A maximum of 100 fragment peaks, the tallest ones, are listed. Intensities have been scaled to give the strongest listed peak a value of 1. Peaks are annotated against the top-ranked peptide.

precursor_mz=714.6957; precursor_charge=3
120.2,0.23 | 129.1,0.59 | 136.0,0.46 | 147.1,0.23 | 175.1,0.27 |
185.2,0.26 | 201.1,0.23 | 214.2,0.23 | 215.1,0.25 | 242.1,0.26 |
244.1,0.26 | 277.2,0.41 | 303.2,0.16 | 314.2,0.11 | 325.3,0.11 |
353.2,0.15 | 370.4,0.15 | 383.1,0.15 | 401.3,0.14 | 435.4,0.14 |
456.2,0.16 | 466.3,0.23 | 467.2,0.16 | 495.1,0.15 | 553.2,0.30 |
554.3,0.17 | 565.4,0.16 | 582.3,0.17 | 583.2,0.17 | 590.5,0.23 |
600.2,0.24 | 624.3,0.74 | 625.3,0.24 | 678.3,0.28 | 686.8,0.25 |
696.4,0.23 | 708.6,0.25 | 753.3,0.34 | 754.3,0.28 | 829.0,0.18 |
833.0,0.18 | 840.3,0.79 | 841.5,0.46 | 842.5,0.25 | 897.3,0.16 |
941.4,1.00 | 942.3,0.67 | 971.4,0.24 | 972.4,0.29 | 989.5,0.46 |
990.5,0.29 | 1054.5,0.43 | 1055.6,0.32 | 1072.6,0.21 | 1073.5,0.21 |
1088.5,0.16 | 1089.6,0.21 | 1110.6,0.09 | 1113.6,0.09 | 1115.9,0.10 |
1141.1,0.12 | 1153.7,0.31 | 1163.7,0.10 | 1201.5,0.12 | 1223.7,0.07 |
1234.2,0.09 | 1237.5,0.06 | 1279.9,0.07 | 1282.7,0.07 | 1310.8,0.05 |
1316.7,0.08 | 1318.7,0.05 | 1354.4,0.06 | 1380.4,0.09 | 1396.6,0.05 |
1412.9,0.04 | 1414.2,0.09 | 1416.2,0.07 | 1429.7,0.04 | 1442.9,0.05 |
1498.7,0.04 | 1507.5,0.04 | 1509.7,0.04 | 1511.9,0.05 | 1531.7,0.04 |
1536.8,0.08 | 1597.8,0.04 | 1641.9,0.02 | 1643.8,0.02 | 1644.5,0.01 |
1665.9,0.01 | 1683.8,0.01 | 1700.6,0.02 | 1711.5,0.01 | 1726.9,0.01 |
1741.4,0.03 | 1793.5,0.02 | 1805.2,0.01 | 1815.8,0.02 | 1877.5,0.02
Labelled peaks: y1 175.1, y2 303.2, y3 466.3, y4 553.2, y4 2+ 277.2, y5 624.3, y6 753.3, y7 840.3, y8 941.4, y9 1054.5, y10 1153.7, y11 1282.7, y12 1429.7, y14 1643.8, b2 242.1, b5 600.2, b8 989.5, b9 1088.5, b10 1201.5, b3-NH3 353.2, b5-H2O 582.3, b6-NH3 696.4, b8-H2O 971.4, b8-NH3 972.4, a2 214.2, F immonium 120.2, Y immonium 136.0, y5 M+1 625.3, y7 M+1 841.5, y8 M+1 942.3, b8 M+1 990.5, y9 M+1 1055.6
Match: QLQETIFEVLTSEASYQR
Confidence: 99%
Formula: C94H148N24O33 | Monoisotopic mass: 2141.0641 Da | Precursor mass error: +0.6 ppm | Intensity explained: 56% | Bond coverage: 15 of 17 | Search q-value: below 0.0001 | Order not shown by the fragments: Q1-L2, Q3-E4

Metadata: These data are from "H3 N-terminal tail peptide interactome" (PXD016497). The sample analysed here came from Xenopus laevis. Sample conditions: material: egg extract; extract: biotinylated H3.3 N-terminal tail peptide pull-down, streptavidin beads. Cleavage enzyme: trypsin. MS2 spectra: HCD, acquired on Orbitrap Fusion. Fragment masses are of low resolution, good to about 0.5 m/z.